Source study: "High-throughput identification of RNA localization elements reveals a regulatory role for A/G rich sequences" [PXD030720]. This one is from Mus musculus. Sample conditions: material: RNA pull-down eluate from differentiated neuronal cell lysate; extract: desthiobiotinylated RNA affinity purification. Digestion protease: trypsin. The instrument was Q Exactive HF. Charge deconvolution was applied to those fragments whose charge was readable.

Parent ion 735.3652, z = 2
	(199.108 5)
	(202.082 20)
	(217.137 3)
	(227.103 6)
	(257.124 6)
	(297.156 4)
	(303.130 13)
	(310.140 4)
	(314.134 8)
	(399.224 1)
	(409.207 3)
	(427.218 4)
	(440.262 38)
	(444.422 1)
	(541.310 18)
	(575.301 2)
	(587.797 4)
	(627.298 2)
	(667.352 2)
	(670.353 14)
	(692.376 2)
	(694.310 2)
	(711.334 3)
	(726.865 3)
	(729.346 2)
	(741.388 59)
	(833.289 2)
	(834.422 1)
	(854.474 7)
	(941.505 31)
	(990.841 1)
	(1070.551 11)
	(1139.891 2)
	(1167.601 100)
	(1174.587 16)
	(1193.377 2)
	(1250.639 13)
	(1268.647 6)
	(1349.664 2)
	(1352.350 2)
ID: SNTPESIAETPPAR [0.99]
PTMs: none | Calculated monoisotopic mass: 1468.7158 Da | Mass error: +0.0 ppm | Matched intensity: 85% | Cleavages seen: 9 of 13 | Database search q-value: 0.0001 | Source protein: Insulin receptor substrate 2 (Irs2, P81122) | Protein positions: 515-528 | Protein's organism: Mus musculus | Precursor neutral mass: 1468.716 Da | Stretches of unproven order: S1-N2, P11-R14
Explained peaks:
m/z 440.262: y4
m/z 541.310: y5
m/z 670.353: y6
m/z 741.388: y7
m/z 854.474: y8
m/z 941.505: y9
m/z 1070.551: y10
m/z 1167.601: y11
m/z 1268.647: y12
m/z 202.082: b2
m/z 303.130: b3
m/z 729.346: b7
m/z 575.301: y11-18^2+
m/z 1250.639: y12-18
m/z 711.334: b7-18
m/z 199.108: internal-TP
m/z 227.103: internal-PE
m/z 314.134: internal-PES
m/z 427.218: internal-PESI
m/z 627.298: internal-PESIAE